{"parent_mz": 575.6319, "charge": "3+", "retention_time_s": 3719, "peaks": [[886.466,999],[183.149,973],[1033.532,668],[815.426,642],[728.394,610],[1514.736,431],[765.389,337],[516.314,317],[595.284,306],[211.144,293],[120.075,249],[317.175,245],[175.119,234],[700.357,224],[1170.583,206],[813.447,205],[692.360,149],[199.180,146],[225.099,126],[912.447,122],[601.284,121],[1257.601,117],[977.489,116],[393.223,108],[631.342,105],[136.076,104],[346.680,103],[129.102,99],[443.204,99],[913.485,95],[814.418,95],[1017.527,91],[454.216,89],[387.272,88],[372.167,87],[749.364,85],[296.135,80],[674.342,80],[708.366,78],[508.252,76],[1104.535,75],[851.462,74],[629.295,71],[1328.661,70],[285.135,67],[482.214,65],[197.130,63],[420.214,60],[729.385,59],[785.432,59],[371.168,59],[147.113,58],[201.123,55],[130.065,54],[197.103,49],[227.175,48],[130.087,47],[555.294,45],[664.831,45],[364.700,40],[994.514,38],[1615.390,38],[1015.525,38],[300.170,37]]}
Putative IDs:
* PLWASHFASPDELVR	0.99
PTMs: none; Elemental formula: C80H117N21O22; Explained intensity: 64%; Cleavages seen: 12 of 14; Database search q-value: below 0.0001
Interpreted peaks: y8 = 886.466 | a2 = 183.149 | y9 = 1033.532 | y7 = 815.426 | y6 = 728.394 | y13 = 1514.736 | y4 = 516.314 | b2 = 211.144 | y1 = 175.119 | y10 = 1170.583 | internal-SH = 225.099 | y5 = 631.342 | b6^2 = 346.680 | internal-ASHF = 443.204 | y14^2 = 814.418 | y3 = 387.272 | internal-SHF = 372.167 | y13-NH3^2 = 749.364 | internal-ASH = 296.135 | b6-H2O = 674.342 | y12 = 1328.661 | internal-HF = 285.135 | internal-WASH = 482.214 | b7^2 = 420.214 | internal-SH-CO = 197.103 | b5 = 555.294 | y12^2 = 664.831 | y6^2 = 364.700 | y9-H2O = 1015.525 | internal-LW = 300.170

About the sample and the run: The sample was prepared from Sordaria macrospora. Conditions of this sample: strain: R19027 (wild type); genotype: wild type; genome: PRJNA391581; material: mycelium; time: 7 days; medium: BMM liquid medium; method: trypsin digestion, pH 8. Proteins were cut into peptides with trypsin.